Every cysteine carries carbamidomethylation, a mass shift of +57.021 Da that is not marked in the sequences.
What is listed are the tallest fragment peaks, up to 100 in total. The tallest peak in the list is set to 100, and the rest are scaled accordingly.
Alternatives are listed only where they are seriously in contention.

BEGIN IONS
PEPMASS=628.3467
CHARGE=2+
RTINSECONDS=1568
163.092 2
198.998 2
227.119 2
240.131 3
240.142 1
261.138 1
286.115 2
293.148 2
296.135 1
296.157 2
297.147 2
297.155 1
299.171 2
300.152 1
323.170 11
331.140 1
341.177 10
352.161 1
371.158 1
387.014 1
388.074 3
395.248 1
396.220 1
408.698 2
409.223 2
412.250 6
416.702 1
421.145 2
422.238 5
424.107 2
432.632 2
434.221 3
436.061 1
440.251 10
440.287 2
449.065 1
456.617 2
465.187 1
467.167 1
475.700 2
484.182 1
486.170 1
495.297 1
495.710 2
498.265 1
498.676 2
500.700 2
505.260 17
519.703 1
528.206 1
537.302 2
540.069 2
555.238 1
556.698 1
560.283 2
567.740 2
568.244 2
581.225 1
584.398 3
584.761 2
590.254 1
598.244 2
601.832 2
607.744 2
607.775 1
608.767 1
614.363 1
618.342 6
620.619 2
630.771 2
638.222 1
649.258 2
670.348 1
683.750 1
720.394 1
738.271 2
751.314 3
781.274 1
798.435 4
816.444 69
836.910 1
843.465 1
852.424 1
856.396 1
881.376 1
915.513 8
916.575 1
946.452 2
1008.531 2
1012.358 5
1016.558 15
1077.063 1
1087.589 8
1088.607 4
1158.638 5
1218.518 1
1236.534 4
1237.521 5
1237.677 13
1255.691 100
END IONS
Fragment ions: 434.221 -> y4 | 505.260 -> y5 +A | 618.342 -> y6 +L | 816.444 -> y8 +PT | 915.513 -> y9 +V | 1016.558 -> y10 +T | 1087.589 -> y11 +A | 1158.638 -> y12 +A | 240.131 -> b3 +PAA | 341.177 -> b4 +T | 440.251 -> b5 +V | 537.302 -> b6 +P | 1008.531 -> b11 | 798.435 -> y8-H2O | 323.170 -> b4-H2O | 422.238 -> b5-H2O | 1255.691 -> prec
Match: PAATVPTLAGETK [99%]
Mods: none
Mass error: -2.5 ppm
Share of listed intensity explained: 63%
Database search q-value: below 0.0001
Precursor neutral mass: 1254.679 Da

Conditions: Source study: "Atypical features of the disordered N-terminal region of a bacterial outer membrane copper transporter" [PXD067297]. Organism(s): Caulobacter vibrioides NA1000. The sample: strain: NA1000; medium: PYE. The proteins underwent trypsin digestion. Spectrometer: timsTOF Pro.